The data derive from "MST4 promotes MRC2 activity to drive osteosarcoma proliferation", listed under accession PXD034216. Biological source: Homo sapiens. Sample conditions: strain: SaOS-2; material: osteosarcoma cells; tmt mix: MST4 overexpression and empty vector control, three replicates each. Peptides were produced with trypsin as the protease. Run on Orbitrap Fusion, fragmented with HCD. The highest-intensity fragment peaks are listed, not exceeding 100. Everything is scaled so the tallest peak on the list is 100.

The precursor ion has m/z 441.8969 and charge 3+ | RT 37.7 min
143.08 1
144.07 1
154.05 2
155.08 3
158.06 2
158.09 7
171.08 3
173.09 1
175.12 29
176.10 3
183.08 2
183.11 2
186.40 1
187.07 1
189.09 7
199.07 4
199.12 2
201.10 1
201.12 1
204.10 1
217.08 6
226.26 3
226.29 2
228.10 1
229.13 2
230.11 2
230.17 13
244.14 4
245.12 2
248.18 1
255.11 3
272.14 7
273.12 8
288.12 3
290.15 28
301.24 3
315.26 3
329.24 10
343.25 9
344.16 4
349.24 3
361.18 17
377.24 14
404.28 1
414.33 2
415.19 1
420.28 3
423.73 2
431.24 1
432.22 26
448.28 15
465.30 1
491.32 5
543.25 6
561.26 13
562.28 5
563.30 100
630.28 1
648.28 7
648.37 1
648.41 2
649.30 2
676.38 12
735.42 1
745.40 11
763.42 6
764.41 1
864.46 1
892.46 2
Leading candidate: (tmt)-FADLSEAAN(deam)R
Match confidence: firm, 99%
Mods: a TMT 6/10/11-plex tag on the N-terminus and deamidation on N9
Chemical formula: C54[13C]4H91N14[15N]O20
Precursor error: +1.5 ppm
Explained intensity: 78%
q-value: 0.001
Protein match: Vimentin (VIM, P08670)
Residues: 295-304
Organism: Homo sapiens
What each peak is:
internal AA: 143.08
y1-NH3: 158.09
y1: 175.12
internal LS-H2O: 183.11
internal AD: 187.07
internal SE-CO: 189.09
internal SE-H2O: 199.07
internal LS: 201.12
internal SE: 217.08
intact tag: 230.17
y2-H2O: 272.14
y2-NH3: 273.12
internal SEA: 288.12
y2: 290.15
y3-NH3: 344.16
a1: 349.24
y3: 361.18
b1: 377.24
y4-NH3: 415.19
a2: 420.28
y4: 432.22
b2: 448.28
y5-H2O: 543.25
y5: 561.26
b3: 563.30
y6-H2O: 630.28
b4: 676.38
a5: 735.42
b5-H2O: 745.40
b5: 763.42
a6: 864.46
b6: 892.46